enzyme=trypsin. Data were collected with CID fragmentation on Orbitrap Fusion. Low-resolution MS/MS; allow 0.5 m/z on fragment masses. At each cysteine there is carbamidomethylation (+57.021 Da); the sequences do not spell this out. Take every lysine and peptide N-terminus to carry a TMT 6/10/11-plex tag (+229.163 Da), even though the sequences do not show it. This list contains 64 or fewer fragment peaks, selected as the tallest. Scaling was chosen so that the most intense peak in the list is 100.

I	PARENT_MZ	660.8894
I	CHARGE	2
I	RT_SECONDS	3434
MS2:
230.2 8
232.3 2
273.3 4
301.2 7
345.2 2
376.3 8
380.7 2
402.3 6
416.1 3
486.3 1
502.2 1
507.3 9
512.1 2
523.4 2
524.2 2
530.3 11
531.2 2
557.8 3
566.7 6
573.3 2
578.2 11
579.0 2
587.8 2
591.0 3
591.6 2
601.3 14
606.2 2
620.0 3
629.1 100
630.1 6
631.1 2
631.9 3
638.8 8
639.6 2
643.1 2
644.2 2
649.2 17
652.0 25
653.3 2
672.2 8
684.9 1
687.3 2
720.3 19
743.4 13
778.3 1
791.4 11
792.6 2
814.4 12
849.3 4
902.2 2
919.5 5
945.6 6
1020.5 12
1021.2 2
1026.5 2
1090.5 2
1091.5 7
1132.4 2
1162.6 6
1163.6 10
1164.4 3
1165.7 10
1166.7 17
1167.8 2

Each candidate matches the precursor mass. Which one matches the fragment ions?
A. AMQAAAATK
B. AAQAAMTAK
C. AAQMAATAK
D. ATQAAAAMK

D, namely ATQAAAAMK. Per candidate, the matched b and y ions number 6 for A, 4 for B, 6 for C and 16 for D.

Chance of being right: 0.99
What each peak is: p-18^2+ at 652.0 | y5 at 720.3 | y4 at 649.2 | b4 at 601.3 | b6 at 743.4 | y8 at 1020.5 | b7 at 814.4 | y6 at 791.4 | y3 at 578.2 | b3 at 530.3 | y2 at 507.3 | y1 at 376.3 | b5 at 672.2 | b1 at 301.2 | b8 at 945.6 | b2 at 402.3 | y7 at 919.5 | a1 at 273.3 | b3 M+1 at 531.2